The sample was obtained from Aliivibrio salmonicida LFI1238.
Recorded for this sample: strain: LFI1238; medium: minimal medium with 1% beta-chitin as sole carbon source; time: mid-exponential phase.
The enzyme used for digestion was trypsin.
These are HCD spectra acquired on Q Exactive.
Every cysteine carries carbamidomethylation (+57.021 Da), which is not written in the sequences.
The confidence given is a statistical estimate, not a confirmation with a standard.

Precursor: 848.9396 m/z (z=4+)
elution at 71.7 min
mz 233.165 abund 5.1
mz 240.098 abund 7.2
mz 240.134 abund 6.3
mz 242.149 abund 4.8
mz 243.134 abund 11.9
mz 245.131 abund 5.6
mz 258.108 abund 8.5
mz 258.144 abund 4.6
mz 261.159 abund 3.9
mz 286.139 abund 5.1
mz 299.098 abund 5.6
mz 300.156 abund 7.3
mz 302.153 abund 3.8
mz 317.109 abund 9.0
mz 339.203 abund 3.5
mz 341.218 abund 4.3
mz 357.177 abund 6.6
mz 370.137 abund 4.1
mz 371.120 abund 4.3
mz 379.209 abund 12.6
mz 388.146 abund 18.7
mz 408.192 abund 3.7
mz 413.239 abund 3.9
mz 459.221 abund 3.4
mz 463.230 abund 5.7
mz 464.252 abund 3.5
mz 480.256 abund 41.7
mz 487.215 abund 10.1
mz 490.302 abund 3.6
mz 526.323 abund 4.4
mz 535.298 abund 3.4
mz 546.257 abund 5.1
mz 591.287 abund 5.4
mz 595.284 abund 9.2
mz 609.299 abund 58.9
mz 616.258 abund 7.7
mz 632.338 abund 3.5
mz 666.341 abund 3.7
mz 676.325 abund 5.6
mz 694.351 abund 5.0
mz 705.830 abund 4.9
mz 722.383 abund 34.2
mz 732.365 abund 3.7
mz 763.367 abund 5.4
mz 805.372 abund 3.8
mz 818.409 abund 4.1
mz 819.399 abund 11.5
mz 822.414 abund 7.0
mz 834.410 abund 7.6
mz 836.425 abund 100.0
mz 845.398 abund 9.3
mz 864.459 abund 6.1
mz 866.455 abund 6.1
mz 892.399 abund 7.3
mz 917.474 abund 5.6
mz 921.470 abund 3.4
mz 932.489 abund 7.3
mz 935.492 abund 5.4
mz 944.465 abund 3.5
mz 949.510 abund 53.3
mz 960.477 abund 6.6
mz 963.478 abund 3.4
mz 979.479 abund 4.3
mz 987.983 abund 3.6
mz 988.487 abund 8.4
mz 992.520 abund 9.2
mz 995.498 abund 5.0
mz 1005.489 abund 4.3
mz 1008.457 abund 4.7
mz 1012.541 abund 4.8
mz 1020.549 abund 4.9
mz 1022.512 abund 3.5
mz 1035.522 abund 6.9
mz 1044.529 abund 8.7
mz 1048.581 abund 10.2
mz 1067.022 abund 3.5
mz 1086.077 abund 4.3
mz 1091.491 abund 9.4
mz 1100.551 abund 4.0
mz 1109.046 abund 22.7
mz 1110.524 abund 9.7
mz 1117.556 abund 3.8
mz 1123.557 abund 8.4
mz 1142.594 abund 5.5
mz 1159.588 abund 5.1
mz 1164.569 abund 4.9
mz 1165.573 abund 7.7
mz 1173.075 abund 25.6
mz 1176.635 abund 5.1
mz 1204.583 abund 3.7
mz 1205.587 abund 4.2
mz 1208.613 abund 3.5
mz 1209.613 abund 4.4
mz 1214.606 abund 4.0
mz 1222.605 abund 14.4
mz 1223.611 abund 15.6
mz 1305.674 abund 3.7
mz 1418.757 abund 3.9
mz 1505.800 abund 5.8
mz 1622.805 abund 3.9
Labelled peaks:
m/z 836.425: y7
m/z 609.299: y5
m/z 949.510: y8
m/z 480.256: y4
m/z 722.383: y6
m/z 1173.075: b21^2
m/z 1109.046: b20^2
m/z 388.146: b4
m/z 1223.611: b11+i
m/z 1222.605: b11
m/z 379.209: y3
m/z 243.134: int(LE)
m/z 819.399: y7-NH3
m/z 1048.581: y9
m/z 487.215: b5
m/z 1091.491: b10-H2O
m/z 845.398: b8
m/z 317.109: b3
m/z 1044.529: b19^2
m/z 258.108: int(EQ)
m/z 988.487: b18^2+i
m/z 616.258: b6
m/z 300.156: int(AVE)
m/z 932.489: y8-NH3
m/z 240.098: int(EQ-H2O)
m/z 1035.522: b19-H2O^2
m/z 357.177: int(EQV)
m/z 240.134: int(EK-H2O)
m/z 1505.800: y13
m/z 463.230: y4-NH3
m/z 299.098: b3-H2O
m/z 245.131: int(IM)
m/z 1142.594: y20^2
m/z 935.492: y16^2
m/z 591.287: y5-H2O
m/z 1176.635: y10
m/z 286.139: int(DAV)
m/z 546.257: b10-H2O^2
m/z 1164.569: b21-NH3^2
m/z 705.830: b13^2
m/z 1020.549: y18^2
m/z 1008.457: b9
m/z 258.144: int(EK)
m/z 979.479: b18-NH3^2
m/z 1086.077: y19^2
m/z 341.218: int(LVQ)
m/z 371.120: b4-NH3
m/z 1205.587: b11-H2O+i
m/z 818.409: y7-H2O
m/z 370.137: b4-H2O
m/z 1622.805: b15
m/z 1418.757: y12
m/z 302.153: int(IMG)
m/z 1204.583: b11-H2O
m/z 1305.674: y11
m/z 987.983: b18^2
m/z 944.465: b17^2
m/z 459.221: a5
Putative IDs:
1. NSDAVEKTYTIMGLVQHSLEQVINIETGFR 0.90
Intensity explained: 76%; Bonds covered: 23 of 29; Protein match: Methyl-accepting chemotaxis protein (VSAL_II0170, B6EQF2); Residues: 41-70; Species: Aliivibrio salmonicida; Measured neutral mass: 3391.729 Da